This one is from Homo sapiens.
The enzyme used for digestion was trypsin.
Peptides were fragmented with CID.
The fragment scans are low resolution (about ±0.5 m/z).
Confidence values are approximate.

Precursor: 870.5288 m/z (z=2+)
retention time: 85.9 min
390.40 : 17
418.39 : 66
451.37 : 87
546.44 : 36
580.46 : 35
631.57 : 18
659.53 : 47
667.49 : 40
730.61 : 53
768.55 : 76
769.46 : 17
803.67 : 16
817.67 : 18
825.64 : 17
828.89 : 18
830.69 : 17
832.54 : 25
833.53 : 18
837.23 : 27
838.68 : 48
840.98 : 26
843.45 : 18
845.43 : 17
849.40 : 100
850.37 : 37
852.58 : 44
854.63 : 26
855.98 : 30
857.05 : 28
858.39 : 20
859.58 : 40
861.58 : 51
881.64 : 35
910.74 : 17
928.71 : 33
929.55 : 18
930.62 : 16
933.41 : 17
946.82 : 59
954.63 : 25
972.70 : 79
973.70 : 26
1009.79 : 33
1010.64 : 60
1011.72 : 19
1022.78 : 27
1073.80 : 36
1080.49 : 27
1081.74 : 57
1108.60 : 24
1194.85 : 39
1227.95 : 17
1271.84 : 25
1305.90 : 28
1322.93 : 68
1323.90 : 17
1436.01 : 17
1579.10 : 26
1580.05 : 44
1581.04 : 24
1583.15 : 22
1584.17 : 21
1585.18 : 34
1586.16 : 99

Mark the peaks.
| m/z | ion |
|---|---|
| 451.37 | y1 |
| 580.46 | y2 |
| 667.49 | y3 |
| 768.55 | y4 |
| 881.64 | y5 |
| 1010.64 | y6 |
| 1081.74 | y7 |
| 1194.85 | y8 |
| 1322.93 | y9 |
| 418.39 | b1 |
| 546.44 | b2 |
| 659.53 | b3 |
| 730.61 | b4 |
| 859.58 | b5 |
| 972.70 | b6 |
| 1073.80 | b7 |
| 1305.90 | y9-NH3 |
| 954.63 | b6-H2O |
| 1271.84 | b9-H2O |
| 390.40 | a1 |
| 631.57 | a3 |
| 861.58 | precursor-H2O 2+ |
| 769.46 | y4 isotope |
| 973.70 | b6 isotope |
| 1011.72 | y6 isotope |
| 1323.90 | y9 isotope |

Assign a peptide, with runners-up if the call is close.
1. (+304.21)-IQLAEITSEK(+304.21) [confident]

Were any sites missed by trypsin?
Zero missed sites.

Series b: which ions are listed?
b1, b2, b3, b4, b5, b6 and b7.